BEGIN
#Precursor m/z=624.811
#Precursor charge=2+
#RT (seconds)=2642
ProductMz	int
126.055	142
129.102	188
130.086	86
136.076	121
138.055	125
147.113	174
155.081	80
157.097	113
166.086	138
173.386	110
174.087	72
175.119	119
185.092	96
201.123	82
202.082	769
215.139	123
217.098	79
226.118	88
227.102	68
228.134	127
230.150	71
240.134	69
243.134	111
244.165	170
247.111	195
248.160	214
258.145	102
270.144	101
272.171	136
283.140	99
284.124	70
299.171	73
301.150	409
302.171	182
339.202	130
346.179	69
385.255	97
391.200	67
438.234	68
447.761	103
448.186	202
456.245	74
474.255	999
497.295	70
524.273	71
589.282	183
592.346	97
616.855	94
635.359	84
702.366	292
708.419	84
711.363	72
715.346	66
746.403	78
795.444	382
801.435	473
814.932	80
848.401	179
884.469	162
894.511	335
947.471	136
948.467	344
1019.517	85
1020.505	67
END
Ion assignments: 147.11: y1 +K; 248.16: y2 +T; 474.26: y4 +PE; 589.28: y5 +D; 702.37: y6 +I; 801.44: y7 +V; 948.47: y8 +M[+15.9949]; 524.27: y9 2+ +V; 202.08: b2 +SN; 301.15: b3 +V; 448.19: b4 +M[+15.9949]; 129.10: y1-H2O; 130.09: y1-NH3; 230.15: y2-H2O; 456.25: y4-H2O; 884.47: y8-CH4SO; 283.14: b3-H2O; 284.12: b3-NH3; 711.36: b7-CH4SO; 174.09: a2; 227.10: int. PE; 247.11: int. VM[+15.9949]; 346.18: int. VM[+15.9949]V
Interpretation: SNVM[+15.9949]VIDPETK
Reliability: 99%
Next best: nothing close
Calculated monoisotopic mass: 1247.6068 Da
Intensity explained: 53%
Bonds covered: 8 of 10
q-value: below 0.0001
Precursor neutral mass: 1247.607 Da
Residues the ladder does not order: S1-N2, P8-E9

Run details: Fecal microbes isolated by differential centrifugation; triflic acid protein extraction, reduction, alkylation, trypsin digestion (or FP-probe streptavidin enrichment); C18 desalting; 4 h nano C18 gradient; Orbitrap Fusion DDA, MS1 120K, MS2 30K. Experimental condition: organism: human gut microbiota; material: fecal microbes (stool). The proteins underwent trypsin digestion. The peptide ions were fragmented by HCD; the mass spectrometer was Orbitrap Fusion.